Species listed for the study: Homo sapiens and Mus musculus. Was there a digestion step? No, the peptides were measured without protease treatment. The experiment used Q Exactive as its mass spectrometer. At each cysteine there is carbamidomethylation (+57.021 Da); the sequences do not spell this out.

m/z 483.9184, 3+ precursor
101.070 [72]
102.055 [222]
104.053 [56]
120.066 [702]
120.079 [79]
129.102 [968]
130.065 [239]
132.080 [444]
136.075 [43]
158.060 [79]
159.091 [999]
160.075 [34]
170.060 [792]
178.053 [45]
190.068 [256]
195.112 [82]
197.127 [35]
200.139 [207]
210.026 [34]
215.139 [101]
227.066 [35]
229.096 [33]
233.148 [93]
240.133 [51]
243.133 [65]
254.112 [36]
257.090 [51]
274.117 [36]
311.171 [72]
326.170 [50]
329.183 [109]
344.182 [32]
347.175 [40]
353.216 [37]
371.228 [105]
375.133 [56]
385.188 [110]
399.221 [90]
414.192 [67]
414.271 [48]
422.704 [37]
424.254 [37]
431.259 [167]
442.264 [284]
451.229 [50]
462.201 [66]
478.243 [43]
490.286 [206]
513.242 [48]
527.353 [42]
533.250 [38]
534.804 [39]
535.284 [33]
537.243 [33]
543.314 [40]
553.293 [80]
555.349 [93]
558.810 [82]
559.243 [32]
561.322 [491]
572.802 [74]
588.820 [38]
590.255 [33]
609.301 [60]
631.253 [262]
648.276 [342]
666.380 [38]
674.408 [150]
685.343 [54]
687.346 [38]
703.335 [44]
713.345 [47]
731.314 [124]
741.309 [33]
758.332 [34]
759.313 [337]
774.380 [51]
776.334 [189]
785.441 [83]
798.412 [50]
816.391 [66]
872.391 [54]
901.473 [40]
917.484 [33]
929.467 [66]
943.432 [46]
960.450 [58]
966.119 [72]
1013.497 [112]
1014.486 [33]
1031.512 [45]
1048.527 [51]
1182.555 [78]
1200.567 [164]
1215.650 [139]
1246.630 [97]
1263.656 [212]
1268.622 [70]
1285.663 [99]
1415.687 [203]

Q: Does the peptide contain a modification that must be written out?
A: No, there is none to report.

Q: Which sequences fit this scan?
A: WSKMDQLAKELT
Estimated confidence: secure, 99%

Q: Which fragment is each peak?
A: 120.066 is y1, 233.148 is y2, 490.286 is y4, 561.322 is y5, 674.408 is y6, 917.484 is y8, 1048.527 is y9, 588.820 is y10 2+, 1263.656 is y11, 274.117 is b2, 533.250 is b4, 648.276 is b5, 776.334 is b6, 960.450 is b8, 609.301 is b10 2+, 102.055 is y1-H2O, 215.139 is y2-H2O, 344.182 is y3-H2O, 543.314 is y5-H2O, 785.441 is y7-NH3, 1031.512 is y9-NH3, 1246.630 is y11-NH3, 385.188 is b3-NH3, 631.253 is b5-NH3, 758.332 is b6-H2O, 759.313 is b6-NH3, 872.391 is b7-NH3, 943.432 is b8-NH3, 1200.567 is b10-NH3, 478.243 is precursor-NH3 3+, 200.139 is int AK, 243.133 is int EL, 311.171 is int AKE-H2O, 329.183 is int AKE, 347.175 is int SKM, 353.216 is int KEL-H2O, 371.228 is int KEL, 375.133 is int MDQ, 442.264 is int LAKE, 462.201 is int SKMD, 101.070 is imm(Q), 104.053 is imm(M), 159.091 is imm(W)